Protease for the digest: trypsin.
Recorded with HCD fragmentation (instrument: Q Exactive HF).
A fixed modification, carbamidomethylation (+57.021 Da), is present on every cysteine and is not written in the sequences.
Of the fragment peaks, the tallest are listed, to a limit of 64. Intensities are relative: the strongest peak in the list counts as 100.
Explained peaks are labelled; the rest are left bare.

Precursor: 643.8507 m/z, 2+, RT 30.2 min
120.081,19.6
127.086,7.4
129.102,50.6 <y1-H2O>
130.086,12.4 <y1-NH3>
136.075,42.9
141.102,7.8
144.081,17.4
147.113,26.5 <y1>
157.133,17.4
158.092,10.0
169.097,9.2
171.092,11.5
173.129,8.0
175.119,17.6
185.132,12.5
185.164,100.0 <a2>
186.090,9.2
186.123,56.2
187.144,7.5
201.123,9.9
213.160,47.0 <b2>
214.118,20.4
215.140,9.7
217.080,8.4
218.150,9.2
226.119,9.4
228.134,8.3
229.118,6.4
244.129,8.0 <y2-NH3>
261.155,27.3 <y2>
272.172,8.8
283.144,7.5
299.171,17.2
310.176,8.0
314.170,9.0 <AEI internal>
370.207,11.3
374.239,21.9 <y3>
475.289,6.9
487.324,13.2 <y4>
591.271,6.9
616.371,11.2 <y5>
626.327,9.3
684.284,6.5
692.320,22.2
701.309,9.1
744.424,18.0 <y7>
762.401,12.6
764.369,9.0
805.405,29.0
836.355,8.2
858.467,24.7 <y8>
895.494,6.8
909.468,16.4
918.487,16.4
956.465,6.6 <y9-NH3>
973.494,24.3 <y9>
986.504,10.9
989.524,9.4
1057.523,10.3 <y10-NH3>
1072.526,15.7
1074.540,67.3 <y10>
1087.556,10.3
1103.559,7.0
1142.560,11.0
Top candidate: VLTDNGAEILNK
Confidence: 0.99
Mods: none
Molecular formula: C55H95N15O20
Explained intensity: 44%
Bonds covered: 9 of 11
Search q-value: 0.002
Order not shown by the fragments: V1-L2, G6-A7